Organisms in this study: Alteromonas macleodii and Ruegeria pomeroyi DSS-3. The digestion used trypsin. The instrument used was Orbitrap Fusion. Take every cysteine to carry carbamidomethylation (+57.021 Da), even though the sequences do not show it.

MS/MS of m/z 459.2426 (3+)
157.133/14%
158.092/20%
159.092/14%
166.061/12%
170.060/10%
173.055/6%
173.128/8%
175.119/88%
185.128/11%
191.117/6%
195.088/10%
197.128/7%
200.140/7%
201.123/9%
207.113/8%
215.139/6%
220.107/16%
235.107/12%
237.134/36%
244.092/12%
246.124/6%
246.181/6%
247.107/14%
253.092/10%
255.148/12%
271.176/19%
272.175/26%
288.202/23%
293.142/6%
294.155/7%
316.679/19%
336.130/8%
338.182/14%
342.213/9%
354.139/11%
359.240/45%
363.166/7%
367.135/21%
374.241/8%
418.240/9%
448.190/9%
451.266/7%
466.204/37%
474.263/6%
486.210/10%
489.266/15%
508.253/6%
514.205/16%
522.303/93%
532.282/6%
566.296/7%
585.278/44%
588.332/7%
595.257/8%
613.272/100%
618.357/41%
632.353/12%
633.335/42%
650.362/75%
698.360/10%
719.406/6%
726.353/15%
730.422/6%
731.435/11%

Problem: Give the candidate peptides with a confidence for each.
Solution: VHGGDFIQYALR [0.99]

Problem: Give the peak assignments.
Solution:
157.133 internal-AL-CO
158.092 y_1-NH3
173.055 internal-GD
175.119 y_1
185.128 internal-AL
195.088 internal-HG
207.113 internal-YA-CO
235.107 internal-YA
237.134 b_2
271.176 y_2-NH3
288.202 y_2
294.155 b_3
342.213 y_3-NH3
359.240 y_3
363.166 internal-QYA
367.135 internal-HGGD
448.190 b_5-H2O
466.204 b_5
522.303 y_4
585.278 a_6
595.257 b_6-H2O
613.272 b_6
633.335 y_5-NH3
650.362 y_5
698.360 a_7
726.353 b_7

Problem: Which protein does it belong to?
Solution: UDP-N-acetylmuramoyl-L-alanyl-D-glutamate--2,6-diaminopimelate ligase (murE, Q5LU76, Ruegeria pomeroyi), residues 47 to 58.